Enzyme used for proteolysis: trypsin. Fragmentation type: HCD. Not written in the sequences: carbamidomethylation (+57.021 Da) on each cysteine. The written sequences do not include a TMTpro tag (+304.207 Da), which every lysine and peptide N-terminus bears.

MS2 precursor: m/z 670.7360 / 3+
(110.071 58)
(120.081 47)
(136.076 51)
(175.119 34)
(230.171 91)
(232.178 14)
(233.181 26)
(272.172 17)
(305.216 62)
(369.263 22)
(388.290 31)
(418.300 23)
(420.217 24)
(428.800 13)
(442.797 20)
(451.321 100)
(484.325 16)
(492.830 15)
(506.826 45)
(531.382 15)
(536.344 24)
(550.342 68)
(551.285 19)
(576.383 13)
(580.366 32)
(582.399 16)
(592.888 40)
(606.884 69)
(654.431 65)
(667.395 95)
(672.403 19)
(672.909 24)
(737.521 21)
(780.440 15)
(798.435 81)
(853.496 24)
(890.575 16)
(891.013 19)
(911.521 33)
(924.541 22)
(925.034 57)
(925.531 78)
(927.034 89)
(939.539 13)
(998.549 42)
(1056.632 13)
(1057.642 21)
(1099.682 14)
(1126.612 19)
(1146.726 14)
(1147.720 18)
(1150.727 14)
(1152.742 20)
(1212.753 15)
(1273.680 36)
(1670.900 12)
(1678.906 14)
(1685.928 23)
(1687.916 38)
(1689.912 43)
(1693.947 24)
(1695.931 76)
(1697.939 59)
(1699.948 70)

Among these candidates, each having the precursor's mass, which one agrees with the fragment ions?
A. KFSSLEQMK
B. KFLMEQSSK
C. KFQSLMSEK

It is C, KFQSLMSEK. Tally of matched b and y ions: 7 for A, 7 for B and 18 for C.

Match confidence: firm
Peaks accounted for:
120.081	imm(F)
305.216	whole tag
369.263	b1(2+)
442.797	b2(2+)
451.321	y1
506.826	b3(2+)
550.342	b4(2+)
580.366	y2
606.884	b5(2+)
667.395	y3
672.403	b6(2+)
672.909	b6(2+) iso1
737.521	b1
780.440	b8(2+)
798.435	y4
911.521	y5
998.549	y6
1099.682	b4
1126.612	y7
1212.753	b5
1273.680	y8